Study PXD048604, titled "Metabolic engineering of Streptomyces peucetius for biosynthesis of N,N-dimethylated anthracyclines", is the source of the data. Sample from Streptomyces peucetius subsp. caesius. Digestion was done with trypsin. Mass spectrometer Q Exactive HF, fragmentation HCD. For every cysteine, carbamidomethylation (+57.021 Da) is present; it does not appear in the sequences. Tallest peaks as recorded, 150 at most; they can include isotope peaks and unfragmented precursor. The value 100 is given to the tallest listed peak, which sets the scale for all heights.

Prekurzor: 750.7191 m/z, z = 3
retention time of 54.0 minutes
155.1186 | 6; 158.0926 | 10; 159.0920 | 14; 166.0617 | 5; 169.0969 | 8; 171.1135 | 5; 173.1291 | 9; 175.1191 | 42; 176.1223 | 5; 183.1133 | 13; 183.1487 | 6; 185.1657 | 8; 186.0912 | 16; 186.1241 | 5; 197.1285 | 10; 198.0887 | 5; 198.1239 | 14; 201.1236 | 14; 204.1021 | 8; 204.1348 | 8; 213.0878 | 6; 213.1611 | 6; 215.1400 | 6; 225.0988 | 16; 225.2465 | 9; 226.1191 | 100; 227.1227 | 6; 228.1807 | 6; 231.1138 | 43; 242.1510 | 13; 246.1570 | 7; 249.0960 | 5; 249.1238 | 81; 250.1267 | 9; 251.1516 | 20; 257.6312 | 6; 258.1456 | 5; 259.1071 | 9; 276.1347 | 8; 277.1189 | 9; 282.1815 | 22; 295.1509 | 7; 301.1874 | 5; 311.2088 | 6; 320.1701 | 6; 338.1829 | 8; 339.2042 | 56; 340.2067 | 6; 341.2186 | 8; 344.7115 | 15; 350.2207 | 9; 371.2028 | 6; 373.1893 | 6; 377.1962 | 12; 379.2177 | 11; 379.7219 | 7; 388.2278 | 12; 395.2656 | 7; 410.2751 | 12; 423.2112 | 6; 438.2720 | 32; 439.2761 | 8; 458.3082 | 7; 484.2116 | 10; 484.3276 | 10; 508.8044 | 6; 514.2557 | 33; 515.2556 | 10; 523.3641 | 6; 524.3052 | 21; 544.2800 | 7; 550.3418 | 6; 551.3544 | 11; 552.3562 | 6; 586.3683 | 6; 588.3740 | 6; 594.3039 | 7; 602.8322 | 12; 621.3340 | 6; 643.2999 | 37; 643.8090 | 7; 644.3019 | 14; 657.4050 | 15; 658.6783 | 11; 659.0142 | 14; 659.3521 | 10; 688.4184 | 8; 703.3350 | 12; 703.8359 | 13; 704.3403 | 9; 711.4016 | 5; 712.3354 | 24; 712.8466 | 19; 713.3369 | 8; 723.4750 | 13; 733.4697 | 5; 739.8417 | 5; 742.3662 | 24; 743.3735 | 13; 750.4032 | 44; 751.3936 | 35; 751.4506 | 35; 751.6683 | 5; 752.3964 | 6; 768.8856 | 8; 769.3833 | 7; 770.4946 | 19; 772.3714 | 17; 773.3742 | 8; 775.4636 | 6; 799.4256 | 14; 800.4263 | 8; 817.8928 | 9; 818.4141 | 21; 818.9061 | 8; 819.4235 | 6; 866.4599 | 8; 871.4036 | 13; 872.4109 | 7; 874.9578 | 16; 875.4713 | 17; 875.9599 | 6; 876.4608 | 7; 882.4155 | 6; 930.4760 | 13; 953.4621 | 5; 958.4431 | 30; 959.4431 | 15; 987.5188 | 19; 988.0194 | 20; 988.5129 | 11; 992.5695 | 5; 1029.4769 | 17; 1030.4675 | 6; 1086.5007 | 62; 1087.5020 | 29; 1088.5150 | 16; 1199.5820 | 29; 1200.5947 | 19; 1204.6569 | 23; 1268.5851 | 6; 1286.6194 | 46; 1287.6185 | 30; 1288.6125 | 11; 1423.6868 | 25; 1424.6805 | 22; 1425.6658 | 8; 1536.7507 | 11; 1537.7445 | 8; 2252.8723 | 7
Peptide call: EFPQLVIHSLGASEVEHMAR, 99%
PTMs: none; Theoretical neutral mass: 2249.1263 Da; Share of listed intensity explained: 63%; Bonds covered: 17 of 19; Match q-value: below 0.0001; Source protein: Cyclic dehypoxanthine futalosine synthase (mqnC, A0ABY6I9P9); Taxon: Streptomyces peucetius; Measured neutral mass: 2249.135 Da; Order not shown by the fragments: E1-F2, P3-Q4
Ions assigned: 158.0926 (y1-17), 171.1135 (int. LG), 173.1291 (int. SL-28), 175.1191 (y1), 176.1223 (y1 13C), 183.1133 (int. SL-18), 185.1657 (int. LV-28), 198.1239 (int. PQ-28), 201.1236 (int. SL), 213.1611 (int. LV), 225.0988 (int. HS), 226.1191 (int. PQ), 227.1227 (int. PQ 13C), 242.1510 (int. QL), 246.1570 (y2), 249.1238 (a2), 250.1267 (a2 13C), 251.1516 (int. IH), 257.6312 (y4^2+), 258.1456 (int. SLG), 259.1071 (b2-18), 277.1189 (b2), 320.1701 (int. IHS-18), 338.1829 (int. IHS), 339.2042 (int. PQL), 340.2067 (int. PQL 13C), 341.2186 (int. QLV), 350.2207 (int. VIH), 373.1893 (int. FPQ), 377.1962 (y3), 438.2720 (int. PQLV), 439.2761 (int. PQLV 13C), 484.2116 (b4-18), 514.2557 (y4), 515.2556 (y4 13C), 551.3544 (int. PQLVI), 552.3562 (int. PQLVI 13C), 643.2999 (y5), 644.3019 (y5 13C), 658.6783 (y18^3+), 659.0142 (y18^3+ 13C), 659.3521 (y18^3+ 13C2), 688.4184 (int. PQLVIH), 703.3350 (y13-18^2+), 703.8359 (y13-17^2+), 704.3403 (y13-17^2+ 13C), 712.3354 (y13^2+), 742.3662 (y6), 743.3735 (y6 13C), 768.8856 (y14^2+), 769.3833 (y14^2+ 13C), 818.4141 (y15^2+), 871.4036 (y7), 872.4109 (y7 13C), 874.9578 (y16^2+), 930.4760 (y17-17^2+), 958.4431 (y8), 959.4431 (y8 13C), 987.5188 (y18^2+), 988.0194 (y18^2+ 13C), 988.5129 (y18^2+ 13C2), 1029.4769 (y9), 1086.5007 (y10), 1087.5020 (y10 13C), 1088.5150 (y10 13C2), 1199.5820 (y11), 1200.5947 (y11 13C), 1286.6194 (y12), 1287.6185 (y12 13C), 1288.6125 (y12 13C2), 1423.6868 (y13), 1424.6805 (y13 13C), 1536.7507 (y14), 1537.7445 (y14 13C)